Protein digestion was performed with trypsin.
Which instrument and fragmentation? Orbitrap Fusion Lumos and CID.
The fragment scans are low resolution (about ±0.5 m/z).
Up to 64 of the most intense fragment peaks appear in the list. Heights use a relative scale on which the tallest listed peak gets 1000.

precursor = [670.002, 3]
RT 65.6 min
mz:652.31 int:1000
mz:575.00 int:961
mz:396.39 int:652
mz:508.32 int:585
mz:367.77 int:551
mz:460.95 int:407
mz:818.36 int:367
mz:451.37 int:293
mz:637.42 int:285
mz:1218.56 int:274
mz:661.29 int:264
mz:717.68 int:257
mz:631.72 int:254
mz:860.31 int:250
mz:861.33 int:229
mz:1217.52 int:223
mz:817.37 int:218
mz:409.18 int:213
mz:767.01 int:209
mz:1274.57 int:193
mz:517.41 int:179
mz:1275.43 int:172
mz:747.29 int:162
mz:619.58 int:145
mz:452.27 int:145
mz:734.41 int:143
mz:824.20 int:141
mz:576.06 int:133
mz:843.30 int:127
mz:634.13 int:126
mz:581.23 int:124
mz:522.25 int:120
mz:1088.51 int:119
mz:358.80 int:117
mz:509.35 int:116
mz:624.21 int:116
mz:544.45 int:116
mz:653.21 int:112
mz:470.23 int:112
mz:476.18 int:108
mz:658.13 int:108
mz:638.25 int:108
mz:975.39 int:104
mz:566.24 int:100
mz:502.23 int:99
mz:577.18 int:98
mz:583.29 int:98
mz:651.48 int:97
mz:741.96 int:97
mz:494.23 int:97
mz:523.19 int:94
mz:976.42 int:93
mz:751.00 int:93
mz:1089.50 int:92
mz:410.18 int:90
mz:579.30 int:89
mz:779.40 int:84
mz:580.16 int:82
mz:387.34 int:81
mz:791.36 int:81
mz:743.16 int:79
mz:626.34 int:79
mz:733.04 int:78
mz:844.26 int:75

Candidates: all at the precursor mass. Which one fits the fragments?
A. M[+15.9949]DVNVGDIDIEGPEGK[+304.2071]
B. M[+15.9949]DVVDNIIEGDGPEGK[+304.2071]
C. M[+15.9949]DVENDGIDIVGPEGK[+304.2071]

A = M[+15.9949]DVNVGDIDIEGPEGK[+304.2071]. b and y ions with a match: 21 for A, 12 for B and 11 for C.

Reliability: confident
Annotation: 575.00 -> y8++, 396.39 -> y5++, 508.32 -> y2, 367.77 -> y4++, 460.95 -> y6++, 451.37 -> y1, 637.42 -> y3, 717.68 -> y11++, 860.31 -> b8, 1217.52 -> b11, 767.01 -> y12++, 1274.57 -> b12, 517.41 -> y7++, 1275.43 -> b12 iso1, 747.29 -> b7, 734.41 -> y4, 824.20 -> y13++, 1088.51 -> b10, 509.35 -> y2 iso1, 476.18 -> b4, 638.25 -> y3 iso1, 975.39 -> b9, 741.96 -> b14-H2O++, 751.00 -> b14++, 1089.50 -> b10 iso1, 779.40 -> b15++, 791.36 -> y5